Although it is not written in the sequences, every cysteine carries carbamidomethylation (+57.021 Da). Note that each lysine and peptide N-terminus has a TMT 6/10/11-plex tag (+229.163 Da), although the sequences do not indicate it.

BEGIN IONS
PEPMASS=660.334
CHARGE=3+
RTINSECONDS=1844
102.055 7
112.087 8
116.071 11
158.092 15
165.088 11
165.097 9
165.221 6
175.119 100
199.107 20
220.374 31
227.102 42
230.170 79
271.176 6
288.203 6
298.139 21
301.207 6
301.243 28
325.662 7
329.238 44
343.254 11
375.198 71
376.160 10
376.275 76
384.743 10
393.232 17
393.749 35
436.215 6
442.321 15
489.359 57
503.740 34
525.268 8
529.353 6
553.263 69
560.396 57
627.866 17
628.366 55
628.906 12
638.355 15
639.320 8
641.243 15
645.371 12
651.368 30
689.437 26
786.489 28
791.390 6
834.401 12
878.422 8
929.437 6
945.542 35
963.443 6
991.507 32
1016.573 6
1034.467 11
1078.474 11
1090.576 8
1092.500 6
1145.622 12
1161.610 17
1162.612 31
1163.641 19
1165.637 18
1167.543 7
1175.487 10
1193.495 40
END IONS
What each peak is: E immonium (102.055); whole tag (230.170); PEA internal (298.139); y1 (376.275); y5-H2O 2+ (384.743); b1 (393.232); y5 2+ (393.749); y2 (489.359); a2 (525.268); b2 (553.263); y3 (560.396); PPSEDD internal (641.243); y4 (689.437); y5 (786.489); b5 (834.401); b6 (963.443); b7 (1078.474); b8-H2O (1175.487); b8 (1193.495)
First choice: YCPPSEDDPEALK
Confidence in the match: high
Alternatives: nothing close
Modified residues: only the fixed ones
Calculated monoisotopic mass: 1977.9759 Da
Share of listed intensity explained: 40%
Backbone bonds with an ion: 10 of 12
Protein: Alpha-1,4 glucan phosphorylase (DQK91_00720, A0A6P1ZKK9)
Location: 25-37
Protein's organism: Oceanidesulfovibrio marinus
Observed mass: 1977.980 Da
Order taken from the database: P3-S5

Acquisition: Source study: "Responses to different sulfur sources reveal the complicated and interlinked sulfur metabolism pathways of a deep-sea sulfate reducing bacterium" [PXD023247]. Origin (species): Oceanidesulfovibrio marinus. Sample conditions: run type: fraction series; strain: CS1; material: cells. Protease for the digest: trypsin. Acquisition details: instrument Q Exactive Plus, fragmentation HCD.